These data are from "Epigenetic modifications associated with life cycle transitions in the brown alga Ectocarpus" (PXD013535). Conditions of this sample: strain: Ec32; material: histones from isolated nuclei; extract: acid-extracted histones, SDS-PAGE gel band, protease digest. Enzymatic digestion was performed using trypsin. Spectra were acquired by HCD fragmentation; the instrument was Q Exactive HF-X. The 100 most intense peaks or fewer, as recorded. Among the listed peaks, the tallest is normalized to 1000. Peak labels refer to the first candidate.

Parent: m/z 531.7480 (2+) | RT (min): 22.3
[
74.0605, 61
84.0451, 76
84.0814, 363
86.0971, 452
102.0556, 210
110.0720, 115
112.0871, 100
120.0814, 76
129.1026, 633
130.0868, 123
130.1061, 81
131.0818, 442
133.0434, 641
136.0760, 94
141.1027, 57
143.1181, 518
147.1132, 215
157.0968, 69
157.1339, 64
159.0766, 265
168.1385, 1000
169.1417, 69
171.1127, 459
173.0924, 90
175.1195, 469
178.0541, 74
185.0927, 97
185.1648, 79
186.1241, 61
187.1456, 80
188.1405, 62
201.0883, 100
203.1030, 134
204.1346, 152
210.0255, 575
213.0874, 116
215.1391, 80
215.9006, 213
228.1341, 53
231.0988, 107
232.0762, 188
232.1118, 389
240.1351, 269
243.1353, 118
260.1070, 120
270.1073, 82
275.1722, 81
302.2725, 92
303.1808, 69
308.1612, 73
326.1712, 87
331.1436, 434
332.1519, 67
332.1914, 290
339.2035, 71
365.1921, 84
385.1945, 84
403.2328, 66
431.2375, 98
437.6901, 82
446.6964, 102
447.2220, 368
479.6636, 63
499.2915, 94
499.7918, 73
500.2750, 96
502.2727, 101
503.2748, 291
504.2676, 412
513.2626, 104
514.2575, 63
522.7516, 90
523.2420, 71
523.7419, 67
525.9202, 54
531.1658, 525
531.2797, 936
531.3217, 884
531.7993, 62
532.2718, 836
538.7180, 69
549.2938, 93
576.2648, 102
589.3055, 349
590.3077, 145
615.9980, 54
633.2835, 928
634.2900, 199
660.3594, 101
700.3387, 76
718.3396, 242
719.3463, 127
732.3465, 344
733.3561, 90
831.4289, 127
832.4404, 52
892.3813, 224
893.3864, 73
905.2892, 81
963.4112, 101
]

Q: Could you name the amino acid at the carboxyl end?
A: Residue: lysine (K).

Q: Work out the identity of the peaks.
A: 633.2835 -> y7; 133.0434 -> immonium C(cam); 129.1026 -> y1-H2O; 143.1181 -> a2; 171.1127 -> b2; 331.1436 -> b3; 447.2220 -> y5; 84.0814 -> immonium K-NH3; 732.3465 -> y8; 332.1914 -> y4; 892.3813 -> y9; 147.1132 -> y1; 102.0556 -> immonium E; 634.2900 -> y7 isotope; 204.1346 -> y2; 130.0868 -> y1-NH3; 576.2648 -> y6; 446.6964 -> y9++; 963.4112 -> y10; 733.3561 -> y8 isotope; 522.7516 -> parent-H2O++; 437.6901 -> y9-H2O++; 275.1722 -> y3; 130.1061 -> y1-H2O isotope; 84.0451 -> immonium E-H2O; 893.3864 -> y9 isotope; 523.2420 -> parent-NH3++; 523.7419 -> parent-NH3++ isotope; 186.1241 -> y2-H2O

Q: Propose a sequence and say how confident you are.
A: VAC(+57.02)VGEN(+0.98)GAGK (confidence 0.99)

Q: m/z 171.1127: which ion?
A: At m/z 171.1127 the ion is b2, which denotes the first 2 residues (VA), charge 1+.

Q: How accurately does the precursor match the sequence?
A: The calculated value is m/z 531.7479, and the resulting error is +0.3 ppm.

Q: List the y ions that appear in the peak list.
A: y1, y2, y3, y4, y5, y6, y7, y8, y9 and y10.

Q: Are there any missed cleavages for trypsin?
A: Zero.